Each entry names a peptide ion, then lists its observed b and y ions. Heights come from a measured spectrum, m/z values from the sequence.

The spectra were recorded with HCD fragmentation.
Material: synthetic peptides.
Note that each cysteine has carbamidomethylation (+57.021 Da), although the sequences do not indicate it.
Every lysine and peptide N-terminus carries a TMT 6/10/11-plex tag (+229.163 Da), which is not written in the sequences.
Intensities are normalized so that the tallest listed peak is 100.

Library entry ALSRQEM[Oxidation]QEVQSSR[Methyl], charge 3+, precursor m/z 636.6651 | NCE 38
189.135	100	y1
276.167	12	y2
301.207	20	b1
329.216	46	b4^2+
363.199	30	y3
393.245	9	b5^2+
414.291	27	b2
457.766	41	b6^2+
491.257	39	y4
501.323	20	b3
531.284	12	b7^2+
590.326	59	y5
595.313	21	b8^2+
659.835	39	b9^2+
709.369	25	b10^2+
719.368	48	y6
773.398	33	b11^2+
804.394	12	y13^2+
847.427	25	y7
860.430	14	b13^2+

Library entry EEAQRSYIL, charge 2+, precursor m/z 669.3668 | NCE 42
132.102	10	y1
245.186	21	y2
359.213	70	b1
422.230	78	b5^2+
465.746	39	b6^2+
488.255	94	b2
547.277	50	b7^2+
559.292	100	b3
603.819	19	b8^2+
651.382	10	y5
687.351	64	b4
779.441	7	y6
843.452	3	b5
850.478	35	y7
930.484	2	b6
979.521	26	y8
1093.548	3	b7

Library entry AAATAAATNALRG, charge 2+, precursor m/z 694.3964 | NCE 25
301.207	78	b1
372.244	67	b2
443.282	55	b3
544.329	33	b4
615.366	40	b5
631.352	17	y6
656.880	100	b12^2+
702.389	14	y7
757.441	31	b7
773.426	30	y8
844.464	22	y9
858.488	10	b8
945.511	34	y10
1016.548	25	y11
1087.585	40	y12
1156.652	7	b11

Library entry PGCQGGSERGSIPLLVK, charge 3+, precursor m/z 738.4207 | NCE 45
376.276	100	y1
384.244	12	b2
475.344	45	y2
544.275	16	b3
579.780	5	b9^2+
588.428	32	y3
606.406	3	y9^2+
608.291	3	b10^2+
651.807	11	b11^2+
672.334	15	b4
701.512	11	y4
708.349	6	b12^2+
729.355	12	b5
756.875	7	b13^2+
786.377	14	b6
798.565	35	y5
813.417	9	b14^2+
835.494	2	y14^2+
869.959	3	b15^2+
873.409	13	b7
1002.451	16	b8
1055.703	5	y8
1158.552	4	b9
1215.574	5	b10

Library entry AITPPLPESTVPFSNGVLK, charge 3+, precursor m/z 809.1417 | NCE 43
301.207	20	b1
376.276	37	y1
414.291	34	b2
489.360	40	y2
515.339	100	b3
545.827	1	y8^2+
588.428	6	y3
612.392	3	b4
645.450	14	y4
709.445	3	b5
759.493	8	y5
822.529	77	b6
846.525	14	y6
993.593	4	y7
1048.624	2	b8
1090.646	28	y8

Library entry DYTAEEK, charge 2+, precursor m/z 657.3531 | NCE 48
345.197	100	b1
376.276	20	y1
505.318	12	y2
508.260	11	b2
609.308	7	b3
634.361	7	y3
680.345	6	b4
705.398	6	y4
806.446	5	y5
809.388	5	b5
969.509	9	y6

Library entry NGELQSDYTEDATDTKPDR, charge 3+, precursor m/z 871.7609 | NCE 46
175.119	54	y1
290.146	2	y2
344.213	21	b1
387.199	19	y3
401.235	21	b2
423.256	10	y5^2+
480.769	1	y6^2+
530.277	100	b3
566.812	4	y8^2+
643.361	34	b4
744.457	2	y4
771.420	15	b5
845.504	15	y5
858.452	4	b6
973.479	23	b7
1061.579	1	y7
1132.616	4	y8
1136.542	2	b8
1247.643	1	y9
1376.686	1	y10

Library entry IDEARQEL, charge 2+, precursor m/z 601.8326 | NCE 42
132.102	18	y1
343.254	29	b1
389.203	3	y3
407.735	49	b5^2+
458.281	100	b2
471.764	11	b6^2+
536.285	13	b7^2+
587.324	92	b3
616.341	57	y5
658.361	50	b4
745.384	61	y6
814.462	8	b5
860.411	34	y7